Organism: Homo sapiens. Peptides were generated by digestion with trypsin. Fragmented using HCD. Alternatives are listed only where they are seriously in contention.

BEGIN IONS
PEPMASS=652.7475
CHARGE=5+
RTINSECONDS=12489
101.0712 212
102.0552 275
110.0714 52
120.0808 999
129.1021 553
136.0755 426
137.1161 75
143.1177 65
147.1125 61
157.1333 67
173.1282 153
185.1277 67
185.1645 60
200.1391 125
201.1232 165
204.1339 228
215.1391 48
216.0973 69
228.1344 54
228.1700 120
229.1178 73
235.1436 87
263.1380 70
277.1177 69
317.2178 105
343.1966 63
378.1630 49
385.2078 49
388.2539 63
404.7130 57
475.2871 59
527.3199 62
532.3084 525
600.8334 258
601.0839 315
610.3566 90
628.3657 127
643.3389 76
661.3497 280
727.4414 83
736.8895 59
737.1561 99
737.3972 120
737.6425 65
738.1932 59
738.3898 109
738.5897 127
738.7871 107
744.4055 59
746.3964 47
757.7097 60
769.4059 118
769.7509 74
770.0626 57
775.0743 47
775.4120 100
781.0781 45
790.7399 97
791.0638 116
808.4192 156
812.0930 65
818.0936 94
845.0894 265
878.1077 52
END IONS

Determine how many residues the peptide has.
30 residues in total.

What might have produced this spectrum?
VKDLATVYVDVLKDSGRDYVSQFEGSALGK
Assignment confidence: 99%

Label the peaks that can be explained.
101.0712 immonium Q | 102.0552 immonium E | 120.0808 immonium F | 129.1021 y1-H2O | 136.0755 immonium Y | 147.1125 y1 | 157.1333 int(LA-CO) | 173.1282 int(TV-CO) | 185.1277 int(LA) | 201.1232 int(TV) | 204.1339 y2 | 216.0973 int(SQ) | 228.1700 b2 | 229.1178 int(DL) | 235.1436 int(VY-CO) | 263.1380 int(VY) | 277.1177 int(FE) | 317.2178 y3 | 343.1966 b3 | 378.1630 int(YVD) | 388.2539 y4 | 404.7130 y8^2 | 475.2871 y5 | 527.3199 b5 | 532.3084 y6 | 610.3566 b6-H2O | 628.3657 b6 | 643.3389 y7-H2O | 661.3497 y7 | 746.3964 b20^3 | 757.7097 y21^3 | 775.4120 b21^3 | 790.7399 y22^3 | 808.4192 y8 | 818.0936 b22^3 | 845.0894 y23^3 | 878.1077 y24^3

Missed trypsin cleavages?
n = 3; after K2, K13 and R17.

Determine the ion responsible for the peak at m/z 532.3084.
m/z 532.3084: y6, the last 6 residues (GSALGK), charge 1+.

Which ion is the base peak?
m/z 120.0808 is identified as immonium F, representing the immonium ion of phenylalanine.

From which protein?
Apolipoprotein A-I (APOA1, P02647), residues 35 to 64.